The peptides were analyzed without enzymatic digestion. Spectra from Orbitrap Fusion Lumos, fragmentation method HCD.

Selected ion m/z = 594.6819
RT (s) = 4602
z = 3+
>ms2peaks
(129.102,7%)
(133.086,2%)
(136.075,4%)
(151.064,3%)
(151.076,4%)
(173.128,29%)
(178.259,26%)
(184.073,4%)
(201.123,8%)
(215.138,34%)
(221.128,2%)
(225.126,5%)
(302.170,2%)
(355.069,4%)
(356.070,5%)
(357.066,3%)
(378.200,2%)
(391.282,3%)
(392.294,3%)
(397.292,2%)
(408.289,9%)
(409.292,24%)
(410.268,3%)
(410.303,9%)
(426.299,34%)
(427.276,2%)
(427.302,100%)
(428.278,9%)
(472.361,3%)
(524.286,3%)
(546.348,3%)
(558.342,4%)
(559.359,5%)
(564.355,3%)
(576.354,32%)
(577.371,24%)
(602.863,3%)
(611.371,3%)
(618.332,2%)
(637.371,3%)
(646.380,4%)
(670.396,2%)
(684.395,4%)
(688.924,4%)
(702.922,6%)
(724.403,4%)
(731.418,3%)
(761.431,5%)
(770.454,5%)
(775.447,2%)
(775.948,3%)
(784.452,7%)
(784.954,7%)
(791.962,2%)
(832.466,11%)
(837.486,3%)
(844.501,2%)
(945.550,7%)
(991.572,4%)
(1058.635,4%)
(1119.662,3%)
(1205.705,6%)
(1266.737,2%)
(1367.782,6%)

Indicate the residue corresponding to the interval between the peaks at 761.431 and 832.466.
A difference of 71.035 is observed; it matches alanine (A), residue mass 71.037.

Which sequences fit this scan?
TVTFKFILANRLYPV 99%

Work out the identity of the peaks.
Y immonium 136.075
a2 173.128
b2 201.123
y2 215.138
b3 302.170
y3 378.200
int TFKF 524.286
b11-H2O++ 637.371
b11++ 646.380
b12++ 702.922
b6 724.403
y6 761.431
b13-H2O++ 775.447
b13-H2O++ 13C 775.948
b13++ 784.452
b13++ 13C 784.954
y7 832.466
b7 837.486
y8 945.550
y9 1058.635
y10 1205.705

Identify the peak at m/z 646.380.
That's b11++ at m/z 646.380, in other words the first 11 residues (TVTFKFILANR), charge 2+.